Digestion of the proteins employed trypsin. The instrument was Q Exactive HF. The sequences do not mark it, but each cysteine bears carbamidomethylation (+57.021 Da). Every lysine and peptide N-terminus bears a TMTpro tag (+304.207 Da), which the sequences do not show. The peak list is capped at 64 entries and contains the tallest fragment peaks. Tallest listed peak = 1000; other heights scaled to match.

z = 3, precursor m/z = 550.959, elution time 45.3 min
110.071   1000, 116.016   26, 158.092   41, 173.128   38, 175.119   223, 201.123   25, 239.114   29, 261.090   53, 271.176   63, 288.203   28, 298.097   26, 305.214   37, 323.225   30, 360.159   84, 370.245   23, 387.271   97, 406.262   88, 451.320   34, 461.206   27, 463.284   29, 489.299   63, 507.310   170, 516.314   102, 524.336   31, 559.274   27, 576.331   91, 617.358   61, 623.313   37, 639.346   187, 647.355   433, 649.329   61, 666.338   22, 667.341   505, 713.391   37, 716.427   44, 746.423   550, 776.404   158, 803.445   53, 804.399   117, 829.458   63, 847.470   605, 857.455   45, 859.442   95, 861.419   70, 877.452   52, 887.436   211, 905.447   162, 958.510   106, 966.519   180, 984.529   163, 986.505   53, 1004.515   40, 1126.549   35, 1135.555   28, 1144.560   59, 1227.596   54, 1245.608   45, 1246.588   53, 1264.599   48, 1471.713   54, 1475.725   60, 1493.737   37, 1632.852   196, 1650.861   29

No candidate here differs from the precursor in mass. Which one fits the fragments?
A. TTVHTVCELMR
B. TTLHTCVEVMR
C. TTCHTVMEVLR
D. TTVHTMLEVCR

Option C: TTCHTVMEVLR. Ion types: b and y; matched: 6 for A, 6 for B, 19 for C and 6 for D.

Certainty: almost certain
Marked peaks: y1 (175.119), y2 (288.203), y3 (387.271), y4 (516.314), y5 (647.355), y6 (746.423), y7 (847.470), y8 (984.529), y9 (1144.560), y10 (1245.608), y10++ (623.313), b1 (406.262), b2 (507.310), b3 (667.341), b4 (804.399), b5 (905.447), b6 (1004.515), b7 (1135.555), b8 (1264.599), y1-NH3 (158.092), y2-NH3 (271.176), y3-NH3 (370.245), y7-H2O (829.458), y8-H2O (966.519), y9-H2O (1126.549), y10-H2O (1227.596), b2-H2O (489.299), b3-H2O (649.329), b5-H2O (887.436), b6-H2O (986.505), b7-H2O++ (559.274), b8-H2O (1246.588), a3 (639.346), a4 (776.404), a5 (877.452), precursor (1650.861), int(TV-CO) (173.128), int(TV) (201.123), int(HT) (239.114), int(ME) (261.090), int(CH) (298.097), int(VME) (360.159), int(TVME) (461.206), Imm-H (110.071), cleaved tag (305.214)